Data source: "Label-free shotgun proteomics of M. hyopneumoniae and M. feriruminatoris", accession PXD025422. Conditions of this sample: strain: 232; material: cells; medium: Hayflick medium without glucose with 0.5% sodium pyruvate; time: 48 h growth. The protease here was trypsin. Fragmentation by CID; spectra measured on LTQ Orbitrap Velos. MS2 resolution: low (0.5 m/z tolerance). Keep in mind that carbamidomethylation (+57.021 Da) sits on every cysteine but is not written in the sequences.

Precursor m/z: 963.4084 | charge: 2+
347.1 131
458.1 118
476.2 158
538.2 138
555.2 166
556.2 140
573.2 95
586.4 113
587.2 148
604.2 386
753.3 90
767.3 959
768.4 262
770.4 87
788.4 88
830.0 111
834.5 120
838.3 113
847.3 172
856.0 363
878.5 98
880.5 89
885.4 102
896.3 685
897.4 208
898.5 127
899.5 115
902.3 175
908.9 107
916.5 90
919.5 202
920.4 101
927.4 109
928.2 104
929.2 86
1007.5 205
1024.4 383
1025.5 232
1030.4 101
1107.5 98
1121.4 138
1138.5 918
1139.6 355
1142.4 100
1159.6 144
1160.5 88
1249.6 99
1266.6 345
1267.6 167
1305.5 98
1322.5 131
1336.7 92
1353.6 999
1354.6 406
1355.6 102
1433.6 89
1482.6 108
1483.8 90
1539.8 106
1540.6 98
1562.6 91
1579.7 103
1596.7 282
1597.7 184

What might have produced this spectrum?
{"SQNGGESQNQEYQEAEK": "99%"}

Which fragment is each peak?
347.1: y3+
476.2: y4+
555.2: b6-H2O+
573.2: b6+
604.2: y5+
767.3: y6+
768.4: y6+ M+1
770.4: y13++ or b8-H2O+
788.4: b8+
856.0: y15++
885.4: b9-NH3+
896.3: y7+
897.4: y7+ M+1
902.3: b9+
1024.4: y8+
1025.5: y8+ M+1
1030.4: b10+
1138.5: y9+
1139.6: y9+ M+1
1142.4: b11-NH3+
1159.6: b11+
1160.5: b11+ M+1
1266.6: y10+
1267.6: y10+ M+1
1305.5: b12-NH3+
1322.5: b12+
1353.6: y11+
1354.6: y11+ M+1
1433.6: b13-NH3+
1482.6: y12+
1483.8: y12+ M+1
1539.8: y13+
1540.6: y13+ M+1
1562.6: b14-NH3+
1579.7: b14+
1596.7: y14+
1597.7: y14+ M+1

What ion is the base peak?
m/z 1353.6 = y11+; the last 11 residues (SQNQEYQEAEK), charge 1+.